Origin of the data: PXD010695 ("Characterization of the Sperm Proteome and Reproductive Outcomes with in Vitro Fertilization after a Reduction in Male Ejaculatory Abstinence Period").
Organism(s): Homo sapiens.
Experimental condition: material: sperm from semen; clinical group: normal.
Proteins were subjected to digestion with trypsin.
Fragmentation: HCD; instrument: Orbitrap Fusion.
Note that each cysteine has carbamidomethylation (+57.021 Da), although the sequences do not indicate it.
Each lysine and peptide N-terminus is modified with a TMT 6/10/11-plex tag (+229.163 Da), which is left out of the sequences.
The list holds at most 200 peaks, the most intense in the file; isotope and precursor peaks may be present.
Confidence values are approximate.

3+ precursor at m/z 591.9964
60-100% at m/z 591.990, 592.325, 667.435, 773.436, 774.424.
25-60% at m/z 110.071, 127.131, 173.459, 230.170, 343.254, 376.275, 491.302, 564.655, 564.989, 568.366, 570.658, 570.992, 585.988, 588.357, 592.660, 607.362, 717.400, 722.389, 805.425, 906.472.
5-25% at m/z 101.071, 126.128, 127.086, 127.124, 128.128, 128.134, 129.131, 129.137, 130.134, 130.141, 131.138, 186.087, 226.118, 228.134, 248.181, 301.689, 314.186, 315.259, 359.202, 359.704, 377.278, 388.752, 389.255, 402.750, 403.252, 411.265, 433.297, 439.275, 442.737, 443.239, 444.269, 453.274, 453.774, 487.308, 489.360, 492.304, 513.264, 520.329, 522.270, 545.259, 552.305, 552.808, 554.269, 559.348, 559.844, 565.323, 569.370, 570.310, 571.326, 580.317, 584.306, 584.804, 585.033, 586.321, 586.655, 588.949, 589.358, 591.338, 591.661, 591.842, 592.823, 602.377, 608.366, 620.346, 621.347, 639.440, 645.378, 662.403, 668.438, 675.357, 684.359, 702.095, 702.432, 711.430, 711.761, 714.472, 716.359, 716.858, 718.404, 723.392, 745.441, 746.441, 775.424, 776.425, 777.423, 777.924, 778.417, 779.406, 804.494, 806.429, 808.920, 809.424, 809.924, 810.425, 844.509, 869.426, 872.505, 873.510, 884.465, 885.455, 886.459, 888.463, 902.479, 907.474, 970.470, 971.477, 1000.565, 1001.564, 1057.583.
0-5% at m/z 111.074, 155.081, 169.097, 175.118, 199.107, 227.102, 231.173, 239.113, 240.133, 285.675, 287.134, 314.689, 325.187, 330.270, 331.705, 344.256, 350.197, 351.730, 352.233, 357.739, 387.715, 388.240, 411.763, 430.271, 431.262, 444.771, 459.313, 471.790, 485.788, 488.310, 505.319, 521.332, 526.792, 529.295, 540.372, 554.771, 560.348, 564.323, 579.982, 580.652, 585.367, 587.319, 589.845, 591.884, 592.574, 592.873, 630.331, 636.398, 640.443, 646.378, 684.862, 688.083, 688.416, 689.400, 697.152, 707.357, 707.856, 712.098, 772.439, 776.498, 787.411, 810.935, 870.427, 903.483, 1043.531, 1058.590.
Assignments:
* 376.275 = y1 +K
* 433.297 = y2 +G
* 520.329 = y3 +S
* 607.362 = y4 +S
* 722.389 = y5 +D
* 869.426 = y6 +M[+15.9949]
* 970.470 = y7 +T
* 554.269 = y8++ +H
* 716.359 = y11++ +PQV
* 343.254 = b1 +I
* 568.366 = b3 +PQ
* 667.435 = b4 +V
* 804.494 = b5 +H
* 402.750 = b5++
* 453.274 = b6++ +T
* 526.792 = b7++ +M[+15.9949]
* 584.306 = b8++ +D
* 805.425 = y6-CH4SO
* 906.472 = y7-CH4SO
* 1043.531 = y8-CH4SO
* 522.270 = y8-CH4SO++
* 545.259 = y8-H2O++
* 684.359 = y11-CH4SO++
* 707.357 = y11-H2O++
* 444.269 = b6-H2O++
* 315.259 = a1
* 540.372 = a3
* 639.440 = a4
* 776.498 = a5
* 570.658 = precursor-CH4SO+++
* 585.988 = precursor-H2O+++
* 591.990 = precursor+++
* 325.187 = int PQV
* 101.071 = imm Q
* 110.071 = imm H
* 230.170 = cleaved tag
* 126.128 = reporter
* 127.124 = reporter
* 127.131 = reporter
* 128.128 = reporter
* 128.134 = reporter
* 129.131 = reporter
* 129.137 = reporter
* 130.134 = reporter
* 130.141 = reporter
* 131.138 = reporter
* 111.074 = imm H isotope
* 231.173 = cleaved tag isotope
* 344.256 = b1 isotope
* 377.278 = y1 isotope
* 403.252 = b5++ isotope
* 444.771 = b6-H2O++ isotope
* 453.774 = b6++ isotope
* 521.332 = y3 isotope
* 554.771 = y8++ isotope
* 569.370 = b3 isotope
* 570.992 = precursor-CH4SO+++ isotope
* 571.326 = precursor-CH4SO+++ 2nd isotope
* 584.804 = b8++ isotope
* 586.321 = precursor-H2O+++ isotope
* 586.655 = precursor-H2O+++ 2nd isotope
* 592.325 = precursor+++ isotope
* 592.660 = precursor+++ 2nd isotope
* 608.366 = y4 isotope
* 640.443 = a4 isotope
* 668.438 = b4 isotope
* 684.862 = y11-CH4SO++ isotope
* 707.856 = y11-H2O++ isotope
* 716.858 = y11++ isotope
* 723.392 = y5 isotope
* 806.429 = y6-CH4SO isotope
* 870.427 = y6 isotope
* 907.474 = y7-CH4SO isotope
* 971.477 = y7 isotope
Best hit: IPQVHTM[+15.9949]DSSGK (90%)
Modified residues: oxidation on M7 | Monoisotopic mass: 1772.9497 Da | Precursor error: +10.0 ppm | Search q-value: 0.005 | Protein's organism: Homo sapiens